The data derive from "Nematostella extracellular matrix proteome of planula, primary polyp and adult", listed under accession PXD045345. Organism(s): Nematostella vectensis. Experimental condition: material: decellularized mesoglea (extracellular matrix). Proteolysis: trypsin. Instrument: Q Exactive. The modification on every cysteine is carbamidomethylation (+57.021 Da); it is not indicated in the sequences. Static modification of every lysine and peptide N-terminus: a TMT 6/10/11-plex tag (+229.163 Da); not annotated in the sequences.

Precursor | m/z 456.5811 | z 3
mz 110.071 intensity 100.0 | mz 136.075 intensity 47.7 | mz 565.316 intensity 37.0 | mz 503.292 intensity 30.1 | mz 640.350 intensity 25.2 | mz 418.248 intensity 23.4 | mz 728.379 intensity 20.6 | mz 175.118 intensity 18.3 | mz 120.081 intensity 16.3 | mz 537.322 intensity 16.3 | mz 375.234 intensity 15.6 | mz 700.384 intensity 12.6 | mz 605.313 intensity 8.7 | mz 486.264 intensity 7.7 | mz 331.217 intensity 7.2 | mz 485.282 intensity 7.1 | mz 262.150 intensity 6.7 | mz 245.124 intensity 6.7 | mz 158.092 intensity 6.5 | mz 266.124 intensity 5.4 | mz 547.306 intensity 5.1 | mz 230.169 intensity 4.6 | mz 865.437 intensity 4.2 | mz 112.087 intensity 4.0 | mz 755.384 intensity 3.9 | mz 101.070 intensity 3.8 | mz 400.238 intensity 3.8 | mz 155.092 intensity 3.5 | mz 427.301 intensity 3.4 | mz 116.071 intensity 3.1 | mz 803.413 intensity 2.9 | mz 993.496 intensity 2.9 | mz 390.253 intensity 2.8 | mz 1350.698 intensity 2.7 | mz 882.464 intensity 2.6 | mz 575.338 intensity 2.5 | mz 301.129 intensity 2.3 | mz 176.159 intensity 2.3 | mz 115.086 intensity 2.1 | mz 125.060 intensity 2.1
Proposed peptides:
1. TSFYHQLSR (prob. 99%)
Modifications: only the fixed ones
Molecular formula: C59[13C]4H95N16[15N]O17
Precursor mass error: +1.3 ppm
Matched intensity: 92%
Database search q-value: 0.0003
Protein match: Staphylococcal nuclease domain-containing protein 1 (NEMVEDRAFT_v1g183195, A7RXU0)
Location: 630-638
Taxon: Nematostella vectensis
Measured neutral mass: 1366.721 Da
Order taken from the database: none
Peak assignments: 175.118 y1; 262.150 y2; 375.234 y3; 503.292 y4; 640.350 y5; 803.413 y6; 331.217 b1; 418.248 b2; 565.316 b3; 728.379 b4; 865.437 b5; 993.496 b6; 158.092 y1-17; 245.124 y2-17; 485.282 y4-18; 486.264 y4-17; 400.238 b2-18; 547.306 b3-18; 390.253 a2; 537.322 a3; 700.384 a4; 266.124 int HQ; 301.129 int YH; 101.070 immonium Q; 110.071 immonium H; 112.087 immonium R-17; 120.081 immonium F; 136.075 immonium Y; 230.169 tag ion